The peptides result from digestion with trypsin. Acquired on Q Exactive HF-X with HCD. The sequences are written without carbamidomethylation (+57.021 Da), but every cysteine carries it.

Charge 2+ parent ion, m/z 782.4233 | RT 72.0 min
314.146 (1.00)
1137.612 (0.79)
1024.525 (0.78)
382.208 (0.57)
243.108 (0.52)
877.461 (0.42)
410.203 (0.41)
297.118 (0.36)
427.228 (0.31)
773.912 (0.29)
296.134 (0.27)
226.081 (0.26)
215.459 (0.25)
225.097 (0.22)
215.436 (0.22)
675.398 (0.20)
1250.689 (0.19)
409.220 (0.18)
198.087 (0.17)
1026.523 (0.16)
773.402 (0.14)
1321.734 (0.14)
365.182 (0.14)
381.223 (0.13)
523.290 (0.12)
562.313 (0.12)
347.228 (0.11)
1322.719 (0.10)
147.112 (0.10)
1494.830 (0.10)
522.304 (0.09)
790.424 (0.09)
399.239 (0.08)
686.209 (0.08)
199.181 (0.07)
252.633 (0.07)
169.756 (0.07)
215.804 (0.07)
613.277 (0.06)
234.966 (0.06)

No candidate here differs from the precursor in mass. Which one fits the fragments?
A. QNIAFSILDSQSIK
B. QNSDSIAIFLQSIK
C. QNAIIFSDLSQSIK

C. Per candidate, the matched b and y ions number 8 for A, 4 for B and 13 for C.

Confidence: near certain, 99%
Peak identities:
b3: 314.15
y10: 1137.61
y9: 1024.53
b2: 243.11
y8: 877.46
b4-NH3: 410.20
b3-NH3: 297.12
b4: 427.23
precursor-NH3²⁺: 773.91
b3-H2O: 296.13
b2-NH3: 226.08
b2-H2O: 225.10
y6: 675.40
y11: 1250.69
b4-H2O: 409.22
y12: 1321.73
b5-NH3: 523.29
y5: 562.31
y3: 347.23
y1: 147.11
b5-H2O: 522.30
y7: 790.42